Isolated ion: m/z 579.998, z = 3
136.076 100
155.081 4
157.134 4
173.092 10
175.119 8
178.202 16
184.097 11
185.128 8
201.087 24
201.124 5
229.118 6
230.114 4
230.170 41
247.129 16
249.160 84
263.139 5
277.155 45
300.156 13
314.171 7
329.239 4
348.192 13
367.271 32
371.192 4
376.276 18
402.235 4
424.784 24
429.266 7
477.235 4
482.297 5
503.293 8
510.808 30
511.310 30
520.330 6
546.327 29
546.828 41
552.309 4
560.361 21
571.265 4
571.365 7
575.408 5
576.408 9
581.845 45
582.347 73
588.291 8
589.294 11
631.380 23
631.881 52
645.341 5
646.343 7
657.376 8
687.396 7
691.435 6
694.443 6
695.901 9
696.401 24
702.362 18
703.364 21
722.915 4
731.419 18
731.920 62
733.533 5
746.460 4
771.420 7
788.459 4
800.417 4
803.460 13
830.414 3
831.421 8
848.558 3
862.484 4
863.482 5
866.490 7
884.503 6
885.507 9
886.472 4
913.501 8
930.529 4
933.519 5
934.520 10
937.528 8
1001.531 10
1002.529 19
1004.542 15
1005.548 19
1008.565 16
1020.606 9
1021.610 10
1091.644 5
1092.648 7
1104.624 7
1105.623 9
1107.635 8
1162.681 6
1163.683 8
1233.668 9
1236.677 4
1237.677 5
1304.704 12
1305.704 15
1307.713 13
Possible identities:
* YLAEVAAGDDK[+229.1629]K[+229.1629] (very strong)
Share of listed intensity explained: 43%
Species: Mus musculus
Measured neutral mass: 1736.972 Da
Residues the ladder does not order: Y1-L2
Peak labels: immonium Y (136.08) | whole tag (230.17) | a2 (249.16) | b2 (277.16) | internal-AEV (300.16) | internal-LAE (314.17) | b3 (348.19) | y2++ (367.27) | internal-AEVA (371.19) | y1 (376.28) | y3++ (424.78) | b4 (477.24) | y4++ (482.30) | y5++ (510.81) | y5++ iso1 (511.31) | y6++ (546.33) | y7++ (581.85) | y8++ (631.38) | internal-GDDK[+229.1629] (645.34) | y9++ (695.90) | y10++ (731.42) | y2 (733.53) | y3 (848.56) | y5 (1020.61) | y5 iso1 (1021.61) | y6 (1091.64) | y7 (1162.68) | y7 iso1 (1163.68)

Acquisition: Source species: Mus musculus. Recorded for this sample: run type: fraction series; material: liver; genotype: Hlcs floxed; time: 24 h fasted; tmt mix: eGFP-injected control and iCre-injected Hlcs liver knockout; fraction: 16. The digestion used trypsin. Recorded with HCD fragmentation (instrument: Orbitrap Fusion Lumos).